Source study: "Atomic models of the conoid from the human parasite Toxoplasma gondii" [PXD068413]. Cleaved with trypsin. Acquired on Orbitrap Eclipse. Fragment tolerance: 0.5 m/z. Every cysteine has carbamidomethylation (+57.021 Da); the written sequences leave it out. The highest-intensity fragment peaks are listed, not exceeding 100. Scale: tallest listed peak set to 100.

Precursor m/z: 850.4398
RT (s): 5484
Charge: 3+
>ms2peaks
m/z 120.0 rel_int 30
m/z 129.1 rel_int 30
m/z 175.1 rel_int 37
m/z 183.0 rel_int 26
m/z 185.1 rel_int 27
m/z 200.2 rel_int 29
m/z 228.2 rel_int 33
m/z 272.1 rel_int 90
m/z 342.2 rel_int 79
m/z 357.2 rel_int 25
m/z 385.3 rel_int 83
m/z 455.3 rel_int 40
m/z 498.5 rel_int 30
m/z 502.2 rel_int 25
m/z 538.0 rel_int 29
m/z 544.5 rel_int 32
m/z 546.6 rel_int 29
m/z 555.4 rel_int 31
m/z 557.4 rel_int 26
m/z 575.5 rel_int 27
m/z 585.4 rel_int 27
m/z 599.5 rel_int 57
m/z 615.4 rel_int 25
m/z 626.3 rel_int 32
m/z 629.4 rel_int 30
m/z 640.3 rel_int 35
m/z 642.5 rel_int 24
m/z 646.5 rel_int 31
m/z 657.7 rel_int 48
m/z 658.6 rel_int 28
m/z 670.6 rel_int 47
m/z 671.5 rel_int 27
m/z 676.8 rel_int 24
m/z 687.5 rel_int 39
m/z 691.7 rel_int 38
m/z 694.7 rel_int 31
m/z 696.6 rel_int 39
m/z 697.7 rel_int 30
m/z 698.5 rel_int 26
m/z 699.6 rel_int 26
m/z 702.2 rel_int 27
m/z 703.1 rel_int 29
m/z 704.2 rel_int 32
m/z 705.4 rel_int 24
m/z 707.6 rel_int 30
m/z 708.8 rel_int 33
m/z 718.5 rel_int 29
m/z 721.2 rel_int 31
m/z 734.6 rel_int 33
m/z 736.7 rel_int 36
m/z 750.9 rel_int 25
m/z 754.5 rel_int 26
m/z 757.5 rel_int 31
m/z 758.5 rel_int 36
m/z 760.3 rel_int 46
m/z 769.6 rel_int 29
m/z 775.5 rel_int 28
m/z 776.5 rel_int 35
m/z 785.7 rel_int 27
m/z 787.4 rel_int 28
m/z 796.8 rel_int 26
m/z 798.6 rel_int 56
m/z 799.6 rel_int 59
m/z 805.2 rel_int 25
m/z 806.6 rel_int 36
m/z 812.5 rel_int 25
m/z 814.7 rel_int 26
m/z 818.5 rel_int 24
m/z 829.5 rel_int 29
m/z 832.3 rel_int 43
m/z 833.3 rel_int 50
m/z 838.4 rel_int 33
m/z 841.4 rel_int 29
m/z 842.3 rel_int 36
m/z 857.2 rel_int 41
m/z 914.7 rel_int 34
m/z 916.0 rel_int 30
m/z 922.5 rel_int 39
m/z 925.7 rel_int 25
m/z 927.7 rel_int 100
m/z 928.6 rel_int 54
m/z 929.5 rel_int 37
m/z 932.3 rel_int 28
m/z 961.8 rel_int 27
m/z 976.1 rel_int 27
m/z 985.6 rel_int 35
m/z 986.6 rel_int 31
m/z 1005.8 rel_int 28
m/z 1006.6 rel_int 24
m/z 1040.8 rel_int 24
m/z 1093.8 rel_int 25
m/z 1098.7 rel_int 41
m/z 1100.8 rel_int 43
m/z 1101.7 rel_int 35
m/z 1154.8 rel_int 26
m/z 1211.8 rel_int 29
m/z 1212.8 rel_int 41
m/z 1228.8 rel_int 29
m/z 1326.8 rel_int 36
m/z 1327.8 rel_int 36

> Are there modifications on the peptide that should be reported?
Modifications to report: none.

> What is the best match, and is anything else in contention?
QVFGSQGAFTSLDGGGIEQATLLPR
Confidence: confident

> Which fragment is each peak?
y1 175.1, y2 272.1, y3 385.3, y4 498.5, y5 599.5, y6 670.6, y7 798.6, y8 927.7, y9 1040.8, y11 1154.8, y12 1211.8, y13 1326.8, y16(2+) 814.7, b2 228.2, b8 775.5, b9 922.5, b20(2+) 976.1, b3-H2O 357.2, b5-NH3 502.2, b6-H2O 629.4, a2 200.2, immonium F 120.0, y6+i 671.5, y8+i 928.6, y13+i 1327.8

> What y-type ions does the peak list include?
y1, y2, y3, y4, y5, y6, y7, y8, y9, y11, y12, y13 and y16.

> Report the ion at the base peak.
The peak at m/z 927.7 comes from y8, that is, the last 8 residues (EQATLLPR), charge 1+.